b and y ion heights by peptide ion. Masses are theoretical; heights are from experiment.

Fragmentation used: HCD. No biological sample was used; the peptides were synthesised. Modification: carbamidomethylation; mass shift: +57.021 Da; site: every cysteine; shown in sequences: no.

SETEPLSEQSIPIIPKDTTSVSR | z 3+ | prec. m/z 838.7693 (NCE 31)
- mz = 175.119, ab = 3.0, ann = y1+
- mz = 217.082, ab = 44.0, ann = b2+
- mz = 262.151, ab = 1.0, ann = y2+
- mz = 318.130, ab = 22.0, ann = b3+
- mz = 447.172, ab = 9.0, ann = b4+
- mz = 447.238, ab = 3.0, ann = y8++
- mz = 448.251, ab = 2.0, ann = y4+
- mz = 495.764, ab = 28.0, ann = y9++
- mz = 544.225, ab = 1.0, ann = b5+
- mz = 549.299, ab = 3.0, ann = y5+
- mz = 552.306, ab = 7.0, ann = y10++
- mz = 650.347, ab = 13.0, ann = y6+
- mz = 657.375, ab = 40.0, ann = y12++
- mz = 713.917, ab = 5.0, ann = y13++
- mz = 744.341, ab = 2.0, ann = b7+
- mz = 757.433, ab = 8.0, ann = y14++
- mz = 765.374, ab = 11.0, ann = y7+
- mz = 821.462, ab = 10.0, ann = y15++
- mz = 873.384, ab = 1.0, ann = b8+
- mz = 885.983, ab = 8.0, ann = y16++
- mz = 893.469, ab = 4.0, ann = y8+
- mz = 929.499, ab = 23.0, ann = y17++
- mz = 986.042, ab = 6.0, ann = y18++
- mz = 990.521, ab = 80.0, ann = y9+
- mz = 1034.568, ab = 50.0, ann = y19++
- mz = 1099.089, ab = 2.0, ann = y20++
- mz = 1103.605, ab = 10.0, ann = y10+
- mz = 1149.613, ab = 3.0, ann = y21++
- mz = 1216.690, ab = 3.0, ann = y11+
- mz = 1313.742, ab = 100.0, ann = y12+
- mz = 1426.826, ab = 4.0, ann = y13+
- mz = 1513.858, ab = 5.0, ann = y14+
- mz = 1641.917, ab = 1.0, ann = y15+

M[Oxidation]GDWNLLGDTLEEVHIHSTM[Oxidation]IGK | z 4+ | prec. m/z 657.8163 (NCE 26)
- mz = 147.113, ab = 1.0, ann = y1+
- mz = 204.134, ab = 2.0, ann = y2+
- mz = 205.064, ab = 1.0, ann = b2+
- mz = 320.091, ab = 2.0, ann = b3+
- mz = 520.271, ab = 3.0, ann = y9++
- mz = 569.805, ab = 3.0, ann = y10++
- mz = 620.213, ab = 26.0, ann = b5+
- mz = 632.656, ab = 7.0, ann = y17+++
- mz = 634.327, ab = 8.0, ann = y11++
- mz = 652.333, ab = 5.0, ann = y6+
- mz = 698.848, ab = 29.0, ann = y12++
- mz = 733.297, ab = 55.0, ann = b6+
- mz = 755.390, ab = 18.0, ann = y13++
- mz = 789.392, ab = 6.0, ann = y7+
- mz = 805.914, ab = 13.0, ann = y14++
- mz = 846.381, ab = 4.0, ann = b7+
- mz = 863.427, ab = 14.0, ann = y15++
- mz = 891.938, ab = 100.0, ann = y16++
- mz = 902.476, ab = 1.0, ann = y8+
- mz = 948.480, ab = 17.0, ann = y17++
- mz = 1039.535, ab = 2.0, ann = y9+
- mz = 1138.604, ab = 2.0, ann = y10+

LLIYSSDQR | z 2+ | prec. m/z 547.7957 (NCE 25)
- mz = 175.119, ab = 1.0, ann = y1+
- mz = 227.175, ab = 100.0, ann = b2+
- mz = 303.178, ab = 16.0, ann = y2+
- mz = 340.259, ab = 22.0, ann = b3+
- mz = 378.170, ab = 2.0, ann = y6++
- mz = 418.204, ab = 2.0, ann = y3+
- mz = 434.712, ab = 17.0, ann = y7++
- mz = 491.254, ab = 2.0, ann = y8++
- mz = 503.323, ab = 2.0, ann = b4+
- mz = 505.237, ab = 8.0, ann = y4+
- mz = 592.269, ab = 38.0, ann = y5+
- mz = 755.332, ab = 62.0, ann = y6+
- mz = 868.416, ab = 51.0, ann = y7+
- mz = 981.500, ab = 4.0, ann = y8+

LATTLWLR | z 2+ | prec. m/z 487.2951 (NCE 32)
- mz = 175.119, ab = 15.0, ann = y1+
- mz = 185.128, ab = 47.0, ann = b2+
- mz = 286.176, ab = 6.0, ann = b3+
- mz = 288.203, ab = 10.0, ann = y2+
- mz = 294.187, ab = 3.0, ann = y4++
- mz = 344.711, ab = 1.0, ann = y5++
- mz = 387.224, ab = 1.0, ann = b4+
- mz = 395.235, ab = 1.0, ann = y6++
- mz = 474.282, ab = 47.0, ann = y3+
- mz = 587.366, ab = 45.0, ann = y4+
- mz = 688.414, ab = 40.0, ann = y5+
- mz = 789.462, ab = 100.0, ann = y6+
- mz = 860.499, ab = 38.0, ann = y7+

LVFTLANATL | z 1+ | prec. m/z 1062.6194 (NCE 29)
- mz = 213.160, ab = 44.7, ann = b2+
- mz = 233.150, ab = 8.5, ann = y2+
- mz = 304.187, ab = 2.1, ann = y3+
- mz = 360.228, ab = 27.7, ann = b3+
- mz = 418.230, ab = 3.2, ann = y4+
- mz = 461.276, ab = 87.3, ann = b4+
- mz = 489.267, ab = 16.0, ann = y5+
- mz = 574.360, ab = 38.3, ann = b5+
- mz = 602.351, ab = 10.6, ann = y6+
- mz = 645.397, ab = 54.2, ann = b6+
- mz = 703.398, ab = 8.5, ann = y7+
- mz = 759.440, ab = 26.6, ann = b7+
- mz = 830.477, ab = 100.0, ann = b8+
- mz = 850.467, ab = 5.3, ann = y8+
- mz = 931.525, ab = 10.6, ann = b9+

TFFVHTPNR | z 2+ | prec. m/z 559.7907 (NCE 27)
- mz = 175.119, ab = 9.0, ann = y1+
- mz = 249.123, ab = 61.0, ann = b2+
- mz = 312.664, ab = 33.0, ann = y5++
- mz = 362.198, ab = 17.0, ann = y6++
- mz = 386.215, ab = 33.0, ann = y3+
- mz = 396.192, ab = 59.0, ann = b3+
- mz = 435.733, ab = 80.0, ann = y7++
- mz = 487.262, ab = 54.0, ann = y4+
- mz = 495.260, ab = 8.0, ann = b4+
- mz = 509.267, ab = 17.0, ann = y8++
- mz = 624.321, ab = 100.0, ann = y5+
- mz = 632.319, ab = 14.0, ann = b5+
- mz = 723.390, ab = 38.0, ann = y6+
- mz = 733.367, ab = 10.0, ann = b6+
- mz = 870.458, ab = 47.0, ann = y7+
- mz = 944.462, ab = 1.0, ann = b8+

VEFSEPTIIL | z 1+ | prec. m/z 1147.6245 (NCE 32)
- mz = 229.118, ab = 65.0, ann = b2+
- mz = 245.186, ab = 12.0, ann = y2+
- mz = 376.187, ab = 38.0, ann = b3+
- mz = 463.219, ab = 22.0, ann = b4+
- mz = 556.370, ab = 100.0, ann = y5+
- mz = 592.261, ab = 41.0, ann = b5+
- mz = 685.413, ab = 6.0, ann = y6+
- mz = 790.362, ab = 8.0, ann = b7+
- mz = 903.446, ab = 9.0, ann = b8+